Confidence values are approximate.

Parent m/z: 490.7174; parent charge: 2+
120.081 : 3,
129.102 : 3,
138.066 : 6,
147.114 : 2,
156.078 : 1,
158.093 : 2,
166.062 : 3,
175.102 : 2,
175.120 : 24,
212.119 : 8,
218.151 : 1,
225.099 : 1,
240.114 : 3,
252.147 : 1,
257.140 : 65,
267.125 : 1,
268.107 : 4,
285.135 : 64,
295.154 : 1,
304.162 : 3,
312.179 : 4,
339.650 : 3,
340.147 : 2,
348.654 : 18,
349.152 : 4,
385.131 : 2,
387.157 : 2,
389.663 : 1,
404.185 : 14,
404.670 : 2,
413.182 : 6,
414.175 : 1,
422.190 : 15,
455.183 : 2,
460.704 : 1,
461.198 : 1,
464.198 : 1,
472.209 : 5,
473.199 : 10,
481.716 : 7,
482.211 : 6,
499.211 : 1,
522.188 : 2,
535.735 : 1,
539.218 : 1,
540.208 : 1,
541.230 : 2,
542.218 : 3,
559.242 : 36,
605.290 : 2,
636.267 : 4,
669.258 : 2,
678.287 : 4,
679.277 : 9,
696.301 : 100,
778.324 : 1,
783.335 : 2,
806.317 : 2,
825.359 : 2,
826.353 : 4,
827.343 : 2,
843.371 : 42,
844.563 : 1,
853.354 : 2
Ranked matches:
1) HFHSC(cam)HR - 99%
PTMs: carbamidomethylation on C5
Chemical formula: C41H57N17O10S
Share of listed intensity explained: 83%
Bonds covered: 6 of 6
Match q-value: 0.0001
Protein: Cystatin fetuin-A-type domain-containing protein (ahsg1, A0A8P4FWC9)
Residues: 356-362
Organism: Dicentrarchus labrax
Order not fixed by the main ion series: none
Assignments: [(120.081, "Imm-F"), (158.093, "y1-NH3"), (175.120, "y1"), (225.099, "internal HS"), (257.140, "a2"), (267.125, "b2-H2O"), (285.135, "b2"), (295.154, "y2-NH3"), (312.179, "y2"), (339.650, "y5-H2O^2"), (348.654, "y5^2"), (385.131, "internal HSC(cam)"), (404.185, "b3-H2O"), (413.182, "y6-H2O^2"), (422.190, "b3"), (455.183, "y3-NH3"), (472.209, "y3"), (481.716, "prec-H2O^2"), (522.188, "internal HSC(cam)H"), (541.230, "y4-H2O"), (542.218, "y4-NH3"), (559.242, "y4"), (669.258, "b5"), (678.287, "y5-H2O"), (679.277, "y5-NH3"), (696.301, "y5"), (778.324, "a6"), (806.317, "b6"), (825.359, "y6-H2O"), (843.371, "y6")]

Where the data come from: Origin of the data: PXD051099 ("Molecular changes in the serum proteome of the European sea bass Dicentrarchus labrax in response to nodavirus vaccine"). The sample comes from Dicentrarchus labrax. The sample: material: blood serum. Enzymatic digestion was performed using trypsin. Spectrometer: Orbitrap Exploris 480.